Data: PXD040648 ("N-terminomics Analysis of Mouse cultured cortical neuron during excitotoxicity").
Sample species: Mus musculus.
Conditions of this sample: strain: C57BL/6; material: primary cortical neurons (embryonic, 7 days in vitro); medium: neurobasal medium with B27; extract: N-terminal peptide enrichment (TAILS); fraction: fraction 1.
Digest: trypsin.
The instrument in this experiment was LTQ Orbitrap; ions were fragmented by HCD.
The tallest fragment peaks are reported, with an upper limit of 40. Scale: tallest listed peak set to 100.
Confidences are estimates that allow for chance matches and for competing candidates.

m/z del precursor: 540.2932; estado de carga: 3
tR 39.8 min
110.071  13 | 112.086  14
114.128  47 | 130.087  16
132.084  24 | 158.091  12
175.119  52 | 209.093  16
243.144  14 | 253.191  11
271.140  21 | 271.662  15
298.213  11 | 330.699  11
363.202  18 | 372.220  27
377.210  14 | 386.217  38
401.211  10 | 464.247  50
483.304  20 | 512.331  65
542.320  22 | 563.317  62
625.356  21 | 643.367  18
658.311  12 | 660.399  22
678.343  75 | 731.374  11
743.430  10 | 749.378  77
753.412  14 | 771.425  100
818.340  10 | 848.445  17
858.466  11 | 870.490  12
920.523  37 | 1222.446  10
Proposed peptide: (+28.03)-LK(+28.03)EDTQVADVTTSR
Match probability: 90%
Runners-up: none found
Formula: C68H119N19O26; Precursor error: +0.3 ppm; Intensity explained: 66%; Bonds covered: 9 of 13; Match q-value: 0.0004; Taxon: Mus musculus; Measured neutral mass: 1617.858 Da; Order not fixed by the main ion series: L1-D4, T12-S13
Labelled peaks:
y1+: 175.12
y3+: 363.20
y4+: 464.25
y5+: 563.32
y6+: 678.34
y7+: 749.38
y8+: 848.45
b4+: 542.32
b4++: 271.66
b5+: 643.37
b6+: 771.43
b6++: 386.22
b7+: 870.49
y1-NH3+: 158.09
y7-H2O+: 731.37
b5-H2O+: 625.36
b6-H2O+: 753.41
b6-H2O++: 377.21
a1+: 114.13
a6+: 743.43
imm(R-NH3): 112.09